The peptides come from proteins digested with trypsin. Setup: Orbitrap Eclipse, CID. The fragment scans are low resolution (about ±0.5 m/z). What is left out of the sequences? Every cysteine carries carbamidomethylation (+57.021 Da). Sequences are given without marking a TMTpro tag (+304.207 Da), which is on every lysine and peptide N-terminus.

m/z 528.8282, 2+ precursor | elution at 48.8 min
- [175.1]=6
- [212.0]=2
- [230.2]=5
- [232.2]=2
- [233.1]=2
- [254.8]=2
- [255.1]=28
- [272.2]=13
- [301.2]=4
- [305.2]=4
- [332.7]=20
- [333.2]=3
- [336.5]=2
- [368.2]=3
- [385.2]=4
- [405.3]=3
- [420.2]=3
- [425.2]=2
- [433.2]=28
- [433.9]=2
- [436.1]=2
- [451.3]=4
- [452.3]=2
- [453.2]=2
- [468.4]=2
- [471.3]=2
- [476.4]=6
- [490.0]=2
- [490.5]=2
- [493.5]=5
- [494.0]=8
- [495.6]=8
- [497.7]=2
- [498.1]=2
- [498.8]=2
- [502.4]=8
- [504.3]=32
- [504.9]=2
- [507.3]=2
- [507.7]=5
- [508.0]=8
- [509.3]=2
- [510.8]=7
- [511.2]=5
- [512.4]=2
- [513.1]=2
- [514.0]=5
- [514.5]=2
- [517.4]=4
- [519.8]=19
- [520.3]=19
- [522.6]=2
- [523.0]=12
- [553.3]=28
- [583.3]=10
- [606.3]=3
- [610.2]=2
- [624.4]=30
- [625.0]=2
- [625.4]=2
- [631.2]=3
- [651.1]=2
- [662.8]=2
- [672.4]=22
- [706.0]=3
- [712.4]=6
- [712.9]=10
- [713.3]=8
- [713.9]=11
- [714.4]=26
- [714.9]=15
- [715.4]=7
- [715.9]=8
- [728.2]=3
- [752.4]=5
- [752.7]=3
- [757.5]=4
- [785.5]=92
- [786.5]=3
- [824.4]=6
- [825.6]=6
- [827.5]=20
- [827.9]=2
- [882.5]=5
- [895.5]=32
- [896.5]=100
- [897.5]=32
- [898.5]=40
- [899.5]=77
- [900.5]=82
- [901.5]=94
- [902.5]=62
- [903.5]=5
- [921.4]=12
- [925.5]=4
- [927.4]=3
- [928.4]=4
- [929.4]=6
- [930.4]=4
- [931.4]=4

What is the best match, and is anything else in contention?
QAPALPR
Conf.: 0.99

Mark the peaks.
175.1 [y1], 255.1 [y2-NH3], 272.2 [y2], 385.2 [y3], 405.3 [a1], 433.2 [b1], 476.4 [a2], 504.3 [b2], 519.8 [precursor-H2O²⁺], 553.3 [y5], 583.3 [b3-H2O], 624.4 [y6], 672.4 [b4], 785.5 [b5], 786.5 [b5+i], 882.5 [b6]